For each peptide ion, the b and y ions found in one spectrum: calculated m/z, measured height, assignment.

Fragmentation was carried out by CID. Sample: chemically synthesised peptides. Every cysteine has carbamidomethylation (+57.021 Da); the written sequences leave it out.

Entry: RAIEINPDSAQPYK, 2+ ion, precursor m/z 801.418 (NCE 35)
	(228.146,1) b2
	(310.176,4) y2
	(341.230,1) b3
	(397.730,1) b7^2
	(407.229,38) y3
	(453.222,1) y8^2
	(455.243,1) b8^2
	(470.272,9) b4
	(498.759,4) b9^2
	(534.278,1) b10^2
	(535.287,1) y4
	(583.356,8) b5
	(598.307,1) b11^2
	(606.325,2) y5
	(631.307,1) y11^2
	(646.833,3) b12^2
	(687.849,1) y12^2
	(693.357,32) y6
	(697.399,27) b6
	(723.367,1) y13^2
	(728.365,1) b13^2
	(794.452,1) b7
	(808.384,1) y7
	(905.436,12) y8
	(909.479,49) b8
	(996.511,5) b9
	(1019.479,5) y9
	(1067.548,14) b10
	(1132.563,6) y10
	(1195.607,100) b11
	(1261.606,1) y11
	(1292.659,1) b12
	(1374.690,1) y12
	(1445.727,2) y13
	(1455.723,6) b13

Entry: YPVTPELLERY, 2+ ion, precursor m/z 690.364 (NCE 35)
	(261.123,10) b2
	(338.182,3) y2
	(347.200,1) y5^2
	(360.192,9) b3
	(460.248,11) y7^2
	(461.239,25) b4
	(467.225,4) y3
	(510.772,5) y8^2
	(558.292,1) b5
	(560.306,1) y9^2
	(580.309,5) y4
	(599.827,24) b10^2
	(608.832,42) y10^2
	(693.393,2) y5
	(800.419,2) b7
	(822.436,3) y6
	(913.503,1) b8
	(919.488,100) y7
	(1020.536,48) y8
	(1042.546,1) b9
	(1119.604,22) y9
	(1198.647,1) b10
	(1216.657,2) y10

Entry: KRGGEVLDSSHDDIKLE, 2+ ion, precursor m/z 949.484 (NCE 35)
	(285.203,1) b2
	(342.225,1) b3
	(389.239,11) y3
	(399.246,1) b4
	(428.238,1) b8^2
	(502.324,16) y4
	(515.270,1) b10^2
	(522.254,1) y9^2
	(528.289,6) b5
	(617.350,12) y5
	(627.357,6) b6
	(636.309,1) y11^2
	(641.313,7) b12^2
	(698.826,27) b13^2
	(732.377,9) y6
	(740.441,10) b7
	(750.365,2) y13^2
	(755.368,52) b14^2
	(778.876,1) y14^2
	(807.386,1) y15^2
	(819.416,68) b15^2
	(855.468,92) b8
	(869.436,8) y7
	(875.958,100) b16^2
	(885.437,36) y16^2
	(942.500,3) b9
	(956.468,1) y8
	(1029.532,3) b10
	(1043.500,52) y9
	(1158.527,7) y10
	(1166.591,11) b11
	(1271.611,3) y11
	(1281.618,39) b12
	(1370.680,3) y12
	(1396.645,49) b13
	(1499.722,1) y13
	(1509.729,20) b14
	(1556.744,1) y14
	(1613.765,5) y15
	(1637.824,1) b15
	(1750.908,1) b16
	(1769.866,1) y16

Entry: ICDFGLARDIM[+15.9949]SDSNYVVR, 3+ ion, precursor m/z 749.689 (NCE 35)
	(268.663,1) y4^2
	(274.122,18) b2
	(274.187,18) y2
	(325.685,1) y5^2
	(369.201,1) y6^2
	(373.256,7) y3
	(389.149,19) b3
	(467.234,3) b8^2
	(470.230,1) y8^2
	(524.748,13) b9^2
	(536.217,14) b4
	(536.319,14) y4
	(543.748,7) y9^2
	(581.290,12) b10^2
	(593.239,7) b5
	(600.290,10) y10^2
	(650.362,15) y5
	(654.807,18) b11^2
	(657.803,3) y11^2
	(698.323,12) b12^2
	(706.323,27) b6
	(735.854,25) y12^2
	(737.394,62) y6
	(771.372,73) y13^2
	(777.360,7) b7
	(799.353,5) b14^2
	(827.914,30) y14^2
	(852.421,15) y7
	(929.959,100) y16^2
	(933.461,6) b8
	(937.906,8) b16^2
	(939.453,46) y8
	(1036.974,9) b18^2
	(1048.488,11) b9
	(1086.488,22) y9
	(1161.572,11) b10
	(1199.573,1) y10
	(1308.608,1) b11
	(1314.599,1) y11
	(1510.667,1) b13

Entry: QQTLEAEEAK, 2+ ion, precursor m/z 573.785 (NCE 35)
	(218.150,7) y2
	(257.124,3) b2
	(347.193,9) y3
	(358.172,1) b3
	(395.203,1) y7^2
	(445.727,6) y8^2
	(471.256,1) b4
	(476.235,25) y4
	(509.756,1) y9^2
	(547.272,94) y5
	(600.299,1) b5
	(671.336,1) b6
	(676.315,100) y6
	(789.399,19) y7
	(800.378,1) b7
	(890.447,31) y8
	(929.421,3) b8
	(1000.458,1) b9
	(1018.505,1) y9

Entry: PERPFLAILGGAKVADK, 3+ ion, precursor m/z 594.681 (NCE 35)
	(192.106,1) b3^2
	(227.103,2) b2
	(262.140,2) y2
	(280.674,1) y5^2
	(314.166,2) b5^2
	(316.192,1) y6^2
	(333.177,4) y3
	(344.703,5) y7^2
	(370.708,12) b6^2
	(373.214,16) y8^2
	(383.204,6) b3
	(406.227,25) b7^2
	(429.756,23) y9^2
	(432.245,6) y4
	(462.769,27) b8^2
	(480.257,1) b4
	(486.298,8) y10^2
	(521.816,4) y11^2
	(547.821,5) b10^2
	(560.340,6) y5
	(576.332,24) b11^2
	(578.358,9) y12^2
	(627.325,4) b5
	(631.377,6) y6
	(675.898,3) b13^2
	(688.399,25) y7
	(700.419,5) y14^2
	(725.432,10) b14^2
	(740.409,13) b6
	(745.420,100) y8
	(760.951,14) b15^2
	(778.470,7) y15^2
	(811.446,50) b7
	(818.464,56) b16^2
	(842.991,2) y16^2
	(858.504,34) y9
	(924.530,45) b8
	(971.588,4) y10
	(1037.614,8) b9
	(1042.625,3) y11
	(1094.636,2) b10
	(1151.657,1) b11
	(1155.710,1) y12
	(1222.694,2) b12

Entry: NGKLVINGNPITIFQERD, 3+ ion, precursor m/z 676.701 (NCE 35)
	(207.129,1) b4^2
	(210.098,1) y3^2
	(274.127,1) y4^2
	(290.146,7) y2
	(300.167,4) b3
	(313.205,2) b6^2
	(347.661,2) y5^2
	(370.227,2) b7^2
	(404.203,3) y6^2
	(413.251,4) b4
	(419.188,22) y3
	(454.727,8) y7^2
	(455.759,13) b9^2
	(504.285,25) b10^2
	(511.269,5) y8^2
	(512.319,24) b5
	(547.247,81) y4
	(559.796,75) y9^2
	(560.827,81) b11^2
	(611.351,58) b12^2
	(625.403,34) b6
	(645.328,20) y11^2
	(667.893,18) b13^2
	(694.315,91) y5
	(702.349,12) y12^2
	(739.446,10) b7
	(741.427,24) b14^2
	(758.891,23) y13^2
	(796.468,23) b8
	(805.457,29) b15^2
	(807.400,44) y6
	(808.426,24) y14^2
	(864.968,11) y15^2
	(869.978,16) b16^2
	(908.447,100) y7
	(910.510,64) b9
	(929.015,5) y16^2
	(948.029,12) b17^2
	(957.526,5) y17^2
	(1007.563,3) b10
	(1021.531,4) y8
	(1118.584,14) y9
	(1120.647,12) b11
	(1221.695,3) b12
	(1232.627,1) y10
	(1334.779,1) b13
	(1516.775,1) y13

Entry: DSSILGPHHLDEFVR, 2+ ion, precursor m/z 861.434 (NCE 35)
	(274.187,2) y2
	(290.098,2) b3
	(403.182,3) b4
	(404.203,1) b8^2
	(421.256,10) y3
	(458.238,5) y7^2
	(516.266,3) b5
	(526.767,8) y8^2
	(529.275,1) b10^2
	(550.298,45) y4
	(573.288,2) b6
	(575.294,10) y9^2
	(586.788,5) b11^2
	(603.804,20) y10^2
	(651.310,3) b12^2
	(660.346,35) y11^2
	(665.325,17) y5
	(670.341,2) b7
	(716.888,8) y12^2
	(724.844,3) b13^2
	(760.404,14) y13^2
	(774.378,6) b14^2
	(778.409,22) y6
	(803.920,100) y14^2
	(807.400,17) b8
	(915.468,42) y7
	(944.458,12) b9
	(1052.527,7) y8
	(1057.542,13) b10
	(1149.580,34) y9
	(1172.569,30) b11
	(1206.601,62) y10
	(1301.612,12) b12
	(1319.686,14) y11
	(1432.770,2) y12
	(1448.680,2) b13
	(1547.749,9) b14

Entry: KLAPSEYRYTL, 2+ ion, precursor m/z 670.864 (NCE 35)
	(233.150,1) y2
	(242.186,5) b2
	(249.158,1) b5^2
	(313.223,20) b3
	(358.192,1) y5^2
	(410.276,1) b4
	(473.261,2) b8^2
	(497.308,2) b5
	(514.756,16) y8^2
	(550.275,14) y9^2
	(552.314,2) y4
	(554.793,1) b9^2
	(605.317,26) b10^2
	(606.817,4) y10^2
	(626.351,15) b6
	(715.377,19) y5
	(789.414,1) b7
	(844.420,6) y6
	(931.452,9) y7
	(945.515,1) b8
	(1028.505,100) y8
	(1099.542,61) y9
	(1212.626,24) y10

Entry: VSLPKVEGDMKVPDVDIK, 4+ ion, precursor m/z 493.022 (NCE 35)
	(147.113,1) y1
	(187.108,5) b2
	(188.116,1) y3^2
	(260.197,15) y2
	(263.173,1) b5^2
	(295.163,1) y5^2
	(300.192,1) b3
	(305.183,1) y8^3
	(312.708,1) b6^2
	(343.690,3) y6^2
	(348.863,1) y9^3
	(375.224,1) y3
	(377.229,1) b7^2
	(387.206,1) y10^3
	(393.224,2) y7^2
	(395.550,1) b11^3
	(397.245,1) b4
	(405.740,1) b8^2
	(406.213,1) y11^3
	(428.572,2) b12^3
	(449.227,1) y12^3
	(457.271,1) y8^2
	(460.923,1) b13^3
	(463.253,2) b9^2
	(474.292,6) y4
	(482.250,1) y13^3
	(499.266,1) b14^3
	(522.792,9) y9^2
	(525.340,2) b5
	(528.773,1) b10^2
	(532.289,1) b15^3
	(557.299,23) y15^3
	(570.631,14) b16^3
	(580.305,1) y10^2
	(589.319,3) y5
	(592.821,3) b11^2
	(608.326,1) b17^3
	(608.816,3) y11^2
	(624.408,100) b6
	(642.355,3) b12^2
	(673.337,1) y12^2
	(686.372,5) y6
	(722.871,1) y13^2
	(748.395,2) b14^2
	(753.451,1) b7
	(785.440,2) y7
	(786.919,1) y14^2
	(797.929,2) b15^2
	(810.472,1) b8
	(835.445,1) y15^2
	(855.443,1) b16^2
	(913.535,1) y8
	(925.499,1) b9
	(935.503,1) y17^2
	(1056.539,1) b10
	(1184.634,1) b11
	(1216.624,1) y11

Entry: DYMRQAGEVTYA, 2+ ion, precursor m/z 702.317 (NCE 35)
	(253.118,16) y2
	(279.098,1) b2
	(354.166,18) y3
	(383.171,1) b6^2
	(410.138,1) b3
	(453.234,15) y4
	(476.203,2) b8^2
	(497.751,1) y9^2
	(525.737,9) b9^2
	(563.271,1) y10^2
	(566.239,3) b4
	(576.261,34) b10^2
	(582.277,3) y5
	(639.298,30) y6
	(644.803,8) y11^2
	(657.793,100) b11^2
	(694.298,3) b5
	(710.336,3) y7
	(765.335,18) b6
	(822.356,5) b7
	(838.394,1) y8
	(951.399,44) b8
	(994.495,2) y9
	(1050.467,65) b9
	(1125.536,1) y10
	(1151.515,46) b10
	(1288.599,1) y11
	(1314.578,1) b11

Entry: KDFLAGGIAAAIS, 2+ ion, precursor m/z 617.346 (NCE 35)
	(219.134,4) y2
	(244.129,1) b2
	(290.171,1) y3
	(345.184,1) b7^2
	(361.208,1) y4
	(391.198,1) b3
	(432.245,3) y5
	(437.245,1) b9^2
	(472.764,5) b10^2
	(504.282,9) b4
	(508.282,39) b11^2
	(545.329,1) y6
	(564.824,100) b12^2
	(575.319,11) b5
	(602.351,1) y7
	(632.340,2) b6
	(659.372,4) y8
	(689.362,3) b7
	(730.409,4) y9
	(802.446,11) b8
	(843.493,1) y10
	(873.483,6) b9
	(944.520,11) b10
	(990.562,1) y11
	(1015.557,51) b11
	(1105.589,1) y12
	(1128.641,1) b12

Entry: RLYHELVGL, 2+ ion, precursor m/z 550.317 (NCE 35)
	(189.123,3) y2
	(270.192,1) b2
	(285.661,1) b4^2
	(288.192,6) y3
	(350.182,22) b5^2
	(401.276,3) y4
	(406.724,90) b6^2
	(433.256,3) b3
	(456.259,100) b7^2
	(484.769,52) b8^2
	(530.318,3) y5
	(570.315,8) b4
	(667.377,2) y6
	(699.357,9) b5
	(812.441,23) b6
	(830.441,1) y7
	(911.510,5) b7
	(943.525,1) y8
	(968.531,2) b8